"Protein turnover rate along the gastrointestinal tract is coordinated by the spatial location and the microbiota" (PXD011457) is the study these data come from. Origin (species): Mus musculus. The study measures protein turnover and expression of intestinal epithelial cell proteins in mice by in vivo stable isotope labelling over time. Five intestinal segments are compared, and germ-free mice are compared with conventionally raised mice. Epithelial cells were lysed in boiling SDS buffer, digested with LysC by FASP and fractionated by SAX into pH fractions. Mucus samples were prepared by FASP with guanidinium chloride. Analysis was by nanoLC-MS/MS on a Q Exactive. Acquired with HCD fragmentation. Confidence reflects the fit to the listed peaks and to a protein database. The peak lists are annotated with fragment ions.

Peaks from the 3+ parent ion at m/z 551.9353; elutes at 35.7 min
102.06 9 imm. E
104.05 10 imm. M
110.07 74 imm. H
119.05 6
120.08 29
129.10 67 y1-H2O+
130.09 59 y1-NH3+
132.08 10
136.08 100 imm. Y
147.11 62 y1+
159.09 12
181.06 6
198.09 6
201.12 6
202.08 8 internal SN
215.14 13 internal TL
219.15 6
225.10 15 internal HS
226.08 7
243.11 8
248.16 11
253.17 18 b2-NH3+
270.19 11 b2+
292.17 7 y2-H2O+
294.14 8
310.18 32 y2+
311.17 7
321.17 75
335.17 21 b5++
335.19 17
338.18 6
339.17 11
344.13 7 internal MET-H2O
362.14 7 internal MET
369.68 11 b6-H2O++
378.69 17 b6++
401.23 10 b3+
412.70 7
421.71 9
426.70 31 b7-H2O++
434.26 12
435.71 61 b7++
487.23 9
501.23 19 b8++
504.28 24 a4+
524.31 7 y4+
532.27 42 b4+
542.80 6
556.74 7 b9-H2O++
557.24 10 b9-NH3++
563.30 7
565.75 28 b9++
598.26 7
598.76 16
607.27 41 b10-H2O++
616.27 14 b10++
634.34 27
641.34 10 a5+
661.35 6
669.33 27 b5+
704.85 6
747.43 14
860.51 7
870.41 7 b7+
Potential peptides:
#1 LRMMHSNMETLYK (0.99)
Molecular formula: C70H116N20O20S3
Monoisotopic mass: 1652.7837 Da
Error: +0.2 ppm
Cleavages seen: 11 of 12
Protein: Protein diaphanous homolog 1 (Diaph1, O08808)
Position in protein: 1087-1099